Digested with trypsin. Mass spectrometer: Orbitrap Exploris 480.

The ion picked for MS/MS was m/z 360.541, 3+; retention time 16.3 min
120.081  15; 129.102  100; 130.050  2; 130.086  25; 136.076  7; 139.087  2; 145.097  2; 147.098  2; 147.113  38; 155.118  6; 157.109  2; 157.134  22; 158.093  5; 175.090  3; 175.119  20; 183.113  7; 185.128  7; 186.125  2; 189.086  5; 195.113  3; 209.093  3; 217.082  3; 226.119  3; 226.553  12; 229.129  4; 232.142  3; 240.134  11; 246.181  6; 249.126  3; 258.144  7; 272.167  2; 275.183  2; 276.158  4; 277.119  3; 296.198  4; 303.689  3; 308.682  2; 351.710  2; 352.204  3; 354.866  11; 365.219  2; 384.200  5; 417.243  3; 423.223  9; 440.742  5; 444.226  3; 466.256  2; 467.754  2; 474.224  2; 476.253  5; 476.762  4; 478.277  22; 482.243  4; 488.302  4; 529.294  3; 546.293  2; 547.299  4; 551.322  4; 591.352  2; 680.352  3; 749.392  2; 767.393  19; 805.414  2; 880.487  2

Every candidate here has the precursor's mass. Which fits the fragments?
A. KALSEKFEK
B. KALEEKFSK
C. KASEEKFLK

A

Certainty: confident, 99%
Fragment ions:
ion	m/z
y1	147.113
y2	276.158
y3	423.223
y4	551.322
y5	680.352
y6	767.393
y6(2+)	384.200
y7	880.487
y7(2+)	440.742
y8(2+)	476.253
b5	529.294
y1-18	129.102
y1-17	130.086
y2-18	258.144
y6-18	749.392
y8-17(2+)	467.754
b2-17	183.113
b3-17	296.198
precursor-17(3+)	354.866
imm. F	120.081